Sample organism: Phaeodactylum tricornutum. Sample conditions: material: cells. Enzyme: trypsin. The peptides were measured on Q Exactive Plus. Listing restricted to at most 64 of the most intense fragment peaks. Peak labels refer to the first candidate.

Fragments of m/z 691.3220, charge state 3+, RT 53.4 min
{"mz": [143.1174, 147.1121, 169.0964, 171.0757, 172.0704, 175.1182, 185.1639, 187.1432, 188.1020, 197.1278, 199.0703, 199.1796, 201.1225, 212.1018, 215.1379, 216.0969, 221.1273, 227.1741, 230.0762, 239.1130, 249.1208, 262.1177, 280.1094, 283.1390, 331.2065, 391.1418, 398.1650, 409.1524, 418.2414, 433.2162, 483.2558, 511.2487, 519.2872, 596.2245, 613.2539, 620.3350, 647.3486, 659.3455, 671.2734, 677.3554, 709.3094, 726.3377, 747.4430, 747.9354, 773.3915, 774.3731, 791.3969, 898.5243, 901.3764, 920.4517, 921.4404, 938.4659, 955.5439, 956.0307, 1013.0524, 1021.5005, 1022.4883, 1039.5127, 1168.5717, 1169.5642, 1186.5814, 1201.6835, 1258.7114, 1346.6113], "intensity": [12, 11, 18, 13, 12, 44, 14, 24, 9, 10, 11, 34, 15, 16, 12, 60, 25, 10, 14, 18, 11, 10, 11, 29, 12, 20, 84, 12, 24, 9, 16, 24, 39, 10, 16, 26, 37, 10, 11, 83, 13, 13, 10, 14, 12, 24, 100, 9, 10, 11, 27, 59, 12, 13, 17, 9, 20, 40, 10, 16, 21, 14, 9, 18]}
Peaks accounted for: 175.1182: y1+ | 331.2065: y3+ | 418.2414: y4+ | 519.2872: y5+ | 620.3350: y6+ | 677.3554: y7+ | 791.3969: y8+ | 938.4659: y9+ | 1039.5127: y10+ | 1186.5814: y11+ | 1346.6113: y12+ | 216.0969: b2+ | 613.2539: b6+ | 726.3377: b7+ | 659.3455: y7-H2O+ | 773.3915: y8-H2O+ | 774.3731: y8-NH3+ | 920.4517: y9-H2O+ | 921.4404: y9-NH3+ | 1021.5005: y10-H2O+ | 1022.4883: y10-NH3+ | 1168.5717: y11-H2O+ | 1169.5642: y11-NH3+ | 199.0703: b2-NH3+ | 596.2245: b6-NH3+ | 709.3094: b7-NH3+ | 188.1020: a2+ | 169.0964: PA internal | 172.0704: NG internal | 212.1018: NP internal | 221.1273: FT-CO internal | 230.0762: ND internal | 249.1208: FT internal | 262.1177: FN internal | 283.1390: NPA internal | 391.1418: C(+57.02)FT-H2O internal | 398.1650: PAND internal | 409.1524: C(+57.02)FT internal | 511.2487: PANDI internal
Suggested sequence: TNPANDIC(+57.02)FTFNGTTSGVR
Estimated confidence: very strong
PTMs: carbamidomethylation on C8
Formula: C87H134N26O31S
Mass error: +0.6 ppm
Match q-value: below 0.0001
Species: Phaeodactylum tricornutum
Observed mass: 2070.944 Da
Residues the ladder does not order: T1-N2, P3-D6, G17-V18